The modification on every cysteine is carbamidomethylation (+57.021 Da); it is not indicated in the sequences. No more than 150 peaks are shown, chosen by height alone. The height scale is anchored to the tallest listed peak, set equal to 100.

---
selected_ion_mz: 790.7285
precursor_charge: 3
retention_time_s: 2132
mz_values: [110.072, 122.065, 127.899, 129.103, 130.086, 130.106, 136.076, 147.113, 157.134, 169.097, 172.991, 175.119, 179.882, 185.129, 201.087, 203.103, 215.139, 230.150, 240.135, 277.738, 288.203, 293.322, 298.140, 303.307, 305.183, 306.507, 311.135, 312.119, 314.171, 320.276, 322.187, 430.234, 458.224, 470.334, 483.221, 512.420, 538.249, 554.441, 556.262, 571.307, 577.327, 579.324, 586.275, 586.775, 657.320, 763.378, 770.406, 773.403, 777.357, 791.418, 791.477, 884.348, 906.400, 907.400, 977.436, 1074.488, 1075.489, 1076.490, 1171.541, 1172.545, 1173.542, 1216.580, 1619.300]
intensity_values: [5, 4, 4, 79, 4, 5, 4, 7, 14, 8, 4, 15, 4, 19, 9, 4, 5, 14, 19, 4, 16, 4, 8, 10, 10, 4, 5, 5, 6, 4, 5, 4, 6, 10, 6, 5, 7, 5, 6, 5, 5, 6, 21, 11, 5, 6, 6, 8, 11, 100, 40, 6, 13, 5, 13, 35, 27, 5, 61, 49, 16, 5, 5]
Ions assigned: y1 +R 175.119, y2 +L 288.203, y6 777.357, y7 +E 906.400, y8 +A 977.436, y9 +P 1074.488, y10 +P 1171.541, y10²⁺ 586.275, b2 +LA 185.129, b3 +E 314.171, b5 +KE 571.307, b7 +QA 770.406, a2 157.134, PA internal 169.097, AE internal 201.087, TK internal 230.150, PAE internal 298.140, AEKE internal 458.224, y10²⁺ iso1 586.775, y7 iso1 907.400, y9 iso1 1075.489, y9 iso2 1076.490, y10 iso1 1172.545, y10 iso2 1173.542
Possible identities:
#1 LAEKEQAEATKPPAEACEELR, probability 0.99
Modified residues: only the fixed ones | Molecular formula: C99H164N28O37S | Monoisotopic mass: 2369.1533 Da | Precursor mass error: +4.4 ppm | Explained intensity: 48% | Cleavages seen: 11 of 20 | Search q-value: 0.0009 | Protein match: Ankycorbin (Rai14, Q9EP71) | Position in protein: 560-580 | Taxon: Mus musculus

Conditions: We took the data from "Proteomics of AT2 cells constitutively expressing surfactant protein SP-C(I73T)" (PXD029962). Species sampled: Mus musculus. The sample: strain: C57BL/6J; material: isolated lung alveolar type 2 cells; genotype: Sftpc I73T knock-in (I73T/CreERT). The digesting enzyme was trypsin. Recorded with HCD fragmentation (instrument: Q Exactive HF).